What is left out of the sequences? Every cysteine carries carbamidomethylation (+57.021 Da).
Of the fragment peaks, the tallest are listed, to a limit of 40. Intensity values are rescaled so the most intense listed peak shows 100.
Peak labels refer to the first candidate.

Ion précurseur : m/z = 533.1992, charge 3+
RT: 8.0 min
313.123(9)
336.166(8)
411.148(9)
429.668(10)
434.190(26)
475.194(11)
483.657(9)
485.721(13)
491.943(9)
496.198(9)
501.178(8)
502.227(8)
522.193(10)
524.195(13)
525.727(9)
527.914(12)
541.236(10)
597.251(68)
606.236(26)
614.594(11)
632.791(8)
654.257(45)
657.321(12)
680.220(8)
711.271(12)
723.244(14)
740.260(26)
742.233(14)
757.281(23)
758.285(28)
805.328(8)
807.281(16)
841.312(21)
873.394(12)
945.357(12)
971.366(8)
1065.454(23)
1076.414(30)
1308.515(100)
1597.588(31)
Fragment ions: 1308.52 = y11; 597.25 = y5; 1597.59 = precursor; 434.19 = y4; 606.24 = y10 2+; 740.26 = b6; 757.28 = y6; 841.31 = b7; 524.20 = b4; 945.36 = y8; 429.67 = y7 2+; 496.20 = a4; 501.18 = b8 2+
Putative peptide: CEPHESTCYDDGK
Reliability: confident, 99%
PTMs: only the fixed ones | Formula: C63H92N18O27S2 | Calculated monoisotopic mass: 1596.5821 Da | Mass error: -3.9 ppm | Matched intensity: 50% | Backbone bonds with an ion: 8 of 12 | Order taken from the database: C1-E2, D10-K13

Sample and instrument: Sample conditions: organism: Oncorhynchus mykiss. The proteins were cleaved with trypsin. MS/MS acquired on timsTOF Pro.